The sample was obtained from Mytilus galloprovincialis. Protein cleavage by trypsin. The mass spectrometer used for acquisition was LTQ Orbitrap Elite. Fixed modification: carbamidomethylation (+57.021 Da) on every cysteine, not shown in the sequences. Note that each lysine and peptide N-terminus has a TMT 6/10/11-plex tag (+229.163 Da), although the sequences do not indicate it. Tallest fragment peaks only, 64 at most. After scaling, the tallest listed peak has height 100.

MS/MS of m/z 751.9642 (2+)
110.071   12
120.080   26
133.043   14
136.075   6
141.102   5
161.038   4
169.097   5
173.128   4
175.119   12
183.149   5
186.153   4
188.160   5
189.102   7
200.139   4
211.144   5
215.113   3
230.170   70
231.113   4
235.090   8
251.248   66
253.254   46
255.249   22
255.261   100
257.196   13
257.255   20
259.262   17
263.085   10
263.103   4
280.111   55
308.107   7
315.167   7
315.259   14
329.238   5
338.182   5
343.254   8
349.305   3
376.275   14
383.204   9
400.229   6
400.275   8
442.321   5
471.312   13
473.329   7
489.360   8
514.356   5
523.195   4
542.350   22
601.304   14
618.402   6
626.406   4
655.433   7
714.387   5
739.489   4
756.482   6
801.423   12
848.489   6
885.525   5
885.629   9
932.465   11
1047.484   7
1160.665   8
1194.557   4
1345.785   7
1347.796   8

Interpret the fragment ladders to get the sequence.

Precursor record: m/z 751.9642 | charge 2+ | neutral mass 1501.914 Da.

The y series goes from the C-terminus, and its starting value is water plus a proton (19.018):
y1 376.275: +357.257 = K(+229.16)
y2 489.360: +113.085 = L/I
y3 618.402: +129.042 = E
y5 848.489: +230.087 = a mass that would fit E + T
y(n) 1160.665: +312.176 = a stretch of undetermined residues
Difference between MH+ and the last y ion: 342.26 = L/I with the terminal +229.16

Start at 1.007 (a proton) and follow the b series from the N-terminus:
b1 343.254: +342.247 = L/I with the terminal +229.16
b2 400.275: +57.021 = G
b3 471.312: +71.037 = A
b4 542.350: +71.038 = A
b5 655.433: +113.083 = L/I
b6 756.482: +101.049 = T
b7 885.525: +129.043 = E
Step from the last b ion to MH+ less water: 599.39 = a stretch of undetermined residues

The peptide comes out as IGAAITEELK, calculated mass 1501.912 Da. The mass differences alone cannot distinguish L from I.

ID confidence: very strong
Ion assignments: 230.170: intact tag, 315.259: a1, 343.254: b1, 376.275: y1, 400.275: b2, 471.312: b3, 489.360: y2, 514.356: a4, 542.350: b4, 618.402: y3, 655.433: b5, 756.482: b6, 848.489: y5, 885.525: b7, 1160.665: y9